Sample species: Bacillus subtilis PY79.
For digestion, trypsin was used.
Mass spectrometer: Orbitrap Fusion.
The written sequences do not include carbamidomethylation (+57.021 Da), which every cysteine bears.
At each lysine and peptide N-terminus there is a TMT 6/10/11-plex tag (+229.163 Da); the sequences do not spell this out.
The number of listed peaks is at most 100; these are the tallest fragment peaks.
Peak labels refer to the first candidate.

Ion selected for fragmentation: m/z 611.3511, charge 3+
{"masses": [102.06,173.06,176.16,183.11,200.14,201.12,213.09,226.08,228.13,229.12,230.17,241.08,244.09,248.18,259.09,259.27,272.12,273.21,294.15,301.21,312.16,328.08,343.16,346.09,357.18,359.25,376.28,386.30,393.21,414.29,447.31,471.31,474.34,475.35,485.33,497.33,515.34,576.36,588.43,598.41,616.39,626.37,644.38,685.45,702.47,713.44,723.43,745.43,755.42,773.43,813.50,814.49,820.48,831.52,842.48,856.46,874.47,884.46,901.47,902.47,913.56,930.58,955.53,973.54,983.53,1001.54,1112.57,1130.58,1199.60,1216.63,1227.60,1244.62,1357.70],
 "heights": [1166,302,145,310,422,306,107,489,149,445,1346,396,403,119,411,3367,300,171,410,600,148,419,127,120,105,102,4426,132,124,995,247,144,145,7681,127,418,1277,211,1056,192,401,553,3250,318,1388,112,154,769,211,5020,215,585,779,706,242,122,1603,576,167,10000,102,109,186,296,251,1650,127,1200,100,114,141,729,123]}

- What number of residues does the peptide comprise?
  12 residues in total.

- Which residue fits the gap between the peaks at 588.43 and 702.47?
  They sit 114.04 apart, and that matches asparagine (N) (residue mass 114.04).

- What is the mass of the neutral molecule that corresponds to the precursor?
  1831.031 Da [(m/z − 1.00728) × 3].

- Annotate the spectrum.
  {"376.28": "y1 +K", "475.35": "y2 +V", "588.43": "y3 +I", "702.47": "y4 +N", "831.52": "y5 +E", "930.58": "y6 +V", "301.21": "b1 +A", "414.29": "b2 +L", "515.34": "b3 +T", "644.38": "b4 +E", "773.43": "b5 +E", "902.47": "b6 +E", "1001.54": "b7 +V", "1130.58": "b8 +E", "1244.62": "b9 +N", "1357.70": "b10 +I", "359.25": "y1-17", "685.45": "y4-17", "813.50": "y5-18", "814.49": "y5-17", "913.56": "y6-17", "497.33": "b3-18", "626.37": "b4-18", "755.42": "b5-18", "884.46": "b6-18", "983.53": "b7-18", "1112.57": "b8-18", "1227.60": "b9-17", "273.21": "a1", "386.30": "a2", "616.39": "a4", "745.43": "a5", "874.47": "a6", "973.54": "a7", "1216.63": "a9", "200.14": "NI-28 internal", "201.12": "EV-28 internal", "226.08": "EN-18 internal", "228.13": "NI internal", "229.12": "EV internal", "241.08": "EE-18 internal", "244.09": "EN internal", "259.09": "EE internal", "343.16": "VEN internal", "357.18": "ENI internal", "102.06": "imm. E", "230.17": "tag ion"}

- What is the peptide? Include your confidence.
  {"ALTEEEVENIVK": "confident"}

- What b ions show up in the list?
  b1, b2, b3, b4, b5, b6, b7, b8, b9 and b10.

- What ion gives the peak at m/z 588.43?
  The peak at m/z 588.43 belongs to y3, i.e. the last 3 residues (IVK), charge 1+.

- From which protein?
  Probable NADH-dependent flavin oxidoreductase YqiG (yqiG, P54524), residues 138 to 149.